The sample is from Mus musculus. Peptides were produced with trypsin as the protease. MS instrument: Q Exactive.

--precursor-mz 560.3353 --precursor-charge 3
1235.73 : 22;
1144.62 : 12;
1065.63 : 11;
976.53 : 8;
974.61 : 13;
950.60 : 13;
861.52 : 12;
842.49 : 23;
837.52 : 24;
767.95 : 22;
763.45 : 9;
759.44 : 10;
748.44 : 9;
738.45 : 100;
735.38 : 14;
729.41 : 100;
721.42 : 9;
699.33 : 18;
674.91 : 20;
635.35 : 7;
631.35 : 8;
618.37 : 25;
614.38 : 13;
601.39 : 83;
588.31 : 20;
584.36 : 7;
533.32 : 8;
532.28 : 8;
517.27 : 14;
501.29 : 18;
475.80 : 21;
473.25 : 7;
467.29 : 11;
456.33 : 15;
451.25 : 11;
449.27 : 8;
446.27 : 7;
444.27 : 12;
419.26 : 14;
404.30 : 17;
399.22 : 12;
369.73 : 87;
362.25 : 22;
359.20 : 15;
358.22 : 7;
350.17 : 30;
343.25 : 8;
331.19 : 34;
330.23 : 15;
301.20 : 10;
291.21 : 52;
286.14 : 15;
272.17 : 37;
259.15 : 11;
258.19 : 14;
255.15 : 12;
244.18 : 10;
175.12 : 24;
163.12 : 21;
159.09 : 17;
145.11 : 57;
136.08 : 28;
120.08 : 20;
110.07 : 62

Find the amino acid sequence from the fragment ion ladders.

The 3+ precursor at m/z 560.3353 corresponds to a neutral mass of 1677.984 Da.

y fragments, read from the C-terminus, starting with one water and one proton (19.018):
y1 175.12: +156.10 = R
y2 272.17: +97.05 = P
y4 601.39: +329.22 = a gap (could be G + K(+144.10), in either order)
y5 738.45: +137.06 = H
y6 837.52: +99.07 = V
y7 950.60: +113.08 = L/I
y8 1065.63: +115.03 = D
y10 1235.73: +170.10 = a gap (could be A + V, or G + L/I, in either order)
What is left from the last y ion to MH+: 443.26 = a gap (could be L/I + W, after taking off the terminal +144.10, in either order)

b series, reading in from the N-terminus, initial value a proton (1.007):
b1 331.19: +330.18 = W with the terminal +144.10
b2 444.27: +113.08 = L/I
b3 501.29: +57.02 = G
b4 614.38: +113.09 = L/I
b5 729.41: +115.03 = D
b6 842.49: +113.08 = L/I

Sequence with mass gaps: (itraq4)-WLGLDLVH<329.22>PR. L stands for leucine or isoleucine, which have the same mass.

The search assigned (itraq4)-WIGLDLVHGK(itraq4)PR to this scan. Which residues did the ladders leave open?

329.22 Da is GK(itraq4), whose residues add up to 329.218.
Total: 1677.992 Da calculated, 1677.984 Da from the precursor.

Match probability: 0.99
What each peak is: y5 at 738.45, b5 at 729.41, y5++ at 369.73, y4 at 601.39, Imm-H at 110.07, whole tag at 145.11, y2 at 272.17, b1 at 331.19, y10++ at 618.37, y1 at 175.12, y6 at 837.52, b6 at 842.49, y10 at 1235.73, y7++ at 475.80, y11++ at 674.91, b3 at 501.29, Imm-W at 159.09, GK(itraq4) internal at 330.23, GLD internal at 286.14, y6++ at 419.26, b4 at 614.38, y7 at 950.60, y2-NH3 at 255.15, IGLD internal at 399.22, b2 at 444.27, HGK(itraq4) internal at 467.29, y8 at 1065.63, y4++ at 301.20, y5-NH3 at 721.42, y8++ at 533.32, y4-NH3 at 584.36